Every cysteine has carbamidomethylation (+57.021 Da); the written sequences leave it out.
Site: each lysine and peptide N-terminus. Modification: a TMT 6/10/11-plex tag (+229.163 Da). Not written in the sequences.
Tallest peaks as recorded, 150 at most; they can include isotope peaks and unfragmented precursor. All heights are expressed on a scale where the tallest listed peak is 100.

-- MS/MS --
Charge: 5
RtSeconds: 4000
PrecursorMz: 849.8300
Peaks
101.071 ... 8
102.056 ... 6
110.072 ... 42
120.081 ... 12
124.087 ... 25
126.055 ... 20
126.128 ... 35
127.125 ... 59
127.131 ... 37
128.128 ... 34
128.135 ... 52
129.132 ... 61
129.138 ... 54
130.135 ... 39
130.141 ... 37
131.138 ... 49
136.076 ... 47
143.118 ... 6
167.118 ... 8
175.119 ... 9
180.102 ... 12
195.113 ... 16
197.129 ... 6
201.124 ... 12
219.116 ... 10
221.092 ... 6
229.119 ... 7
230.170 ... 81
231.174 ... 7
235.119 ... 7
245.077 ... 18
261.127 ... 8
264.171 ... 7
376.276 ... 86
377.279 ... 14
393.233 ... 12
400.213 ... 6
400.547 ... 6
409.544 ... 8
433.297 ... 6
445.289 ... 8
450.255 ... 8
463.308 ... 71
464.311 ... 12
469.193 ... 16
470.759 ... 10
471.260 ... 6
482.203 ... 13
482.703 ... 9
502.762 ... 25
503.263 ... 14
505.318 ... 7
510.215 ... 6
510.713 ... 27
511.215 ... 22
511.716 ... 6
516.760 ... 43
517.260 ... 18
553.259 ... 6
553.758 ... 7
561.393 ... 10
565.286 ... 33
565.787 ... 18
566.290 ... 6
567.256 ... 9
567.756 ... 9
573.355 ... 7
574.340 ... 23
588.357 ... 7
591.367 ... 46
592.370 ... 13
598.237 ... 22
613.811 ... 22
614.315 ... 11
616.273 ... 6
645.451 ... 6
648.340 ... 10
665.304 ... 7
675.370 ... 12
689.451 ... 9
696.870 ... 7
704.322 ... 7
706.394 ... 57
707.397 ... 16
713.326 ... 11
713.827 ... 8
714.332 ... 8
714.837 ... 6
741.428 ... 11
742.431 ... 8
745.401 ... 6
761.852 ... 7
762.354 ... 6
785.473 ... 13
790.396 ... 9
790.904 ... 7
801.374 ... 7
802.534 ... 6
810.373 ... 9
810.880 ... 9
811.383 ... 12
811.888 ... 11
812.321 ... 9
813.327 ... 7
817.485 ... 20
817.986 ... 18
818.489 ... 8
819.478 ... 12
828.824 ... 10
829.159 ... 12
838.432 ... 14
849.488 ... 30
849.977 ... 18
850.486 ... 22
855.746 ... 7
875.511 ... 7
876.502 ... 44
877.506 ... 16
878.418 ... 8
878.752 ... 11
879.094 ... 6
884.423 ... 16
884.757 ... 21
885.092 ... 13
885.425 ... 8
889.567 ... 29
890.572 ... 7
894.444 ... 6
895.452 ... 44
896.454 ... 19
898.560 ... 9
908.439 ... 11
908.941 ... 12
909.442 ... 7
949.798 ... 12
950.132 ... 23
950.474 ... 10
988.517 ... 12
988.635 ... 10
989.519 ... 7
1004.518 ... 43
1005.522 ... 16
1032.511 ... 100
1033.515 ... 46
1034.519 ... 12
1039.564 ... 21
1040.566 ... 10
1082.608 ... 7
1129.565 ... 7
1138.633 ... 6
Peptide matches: {"YGPQYGHPPPPPPPPDYGPHADSPVLM[+15.9949]VYGLDQSK": "99%"}
Modifications: oxidation on M27
Chemical formula: C191[13C]8H288N44[15N]2O55S
Calculated mass: 4244.1083 Da
Precursor error: +1.3 ppm
Share of listed intensity explained: 66%
Bond coverage: 18 of 34
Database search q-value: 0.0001
Protein match: Heterogeneous nuclear ribonucleoprotein L (Hnrnpl, Q8R081)
Residues: 356-390
Peak identities: 376.276 y1 +K; 463.308 y2 +S; 591.367 y3 +Q; 706.394 y4 +D; 819.478 y5 +L; 876.502 y6 +G; 1039.564 y7 +Y; 1138.633 y8 +V; 393.233 b1 +Y; 450.255 b2 +G; 675.370 b4 +PQ; 838.432 b5 +Y; 895.452 b6 +G; 1032.511 b7 +H; 516.760 b7^2+; 1129.565 b8 +P; 565.286 b8^2+; 613.811 b9^2+ +P; 884.423 b23^3+; 949.798 b25^3+ +PV; 573.355 y3-H2O; 574.340 y3-NH3; 878.418 b6-NH3; 1004.518 a7; 167.118 internal-PP-CO; 195.113 internal-PP; 197.129 internal-PV; 201.124 internal-LD-CO; 221.092 internal-YG; 229.119 internal-LD; 235.119 internal-HP; 261.127 internal-LM[+15.9949]; 101.071 imm(Q); 110.072 imm(H); 136.076 imm(Y); 230.170 intact tag; 126.128 reporter; 127.125 reporter; 127.131 reporter; 128.128 reporter; 128.135 reporter; 129.132 reporter; 129.138 reporter; 130.135 reporter; 130.141 reporter; 131.138 reporter; 231.174 intact tag 13C; 377.279 y1 13C; 464.311 y2 13C; 517.260 b7^2+ 13C; 565.787 b8^2+ 13C; 566.290 b8^2+ 13C2; 592.370 y3 13C; 614.315 b9^2+ 13C; 707.397 y4 13C; 877.506 y6 13C; 884.757 b23^3+ 13C; 885.092 b23^3+ 13C2; 885.425 b23^3+ 13C3; 896.454 b6 13C; 950.132 b25^3+ 13C; 950.474 b25^3+ 13C2; 1005.522 a7 13C; 1033.515 b7 13C; 1034.519 b7 13C2; 1040.566 y7 13C

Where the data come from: The analysed material came from Mus musculus. Conditions of this sample: material: skeletal muscle. Enzyme: trypsin. For these measurements the instrument was Q Exactive HF.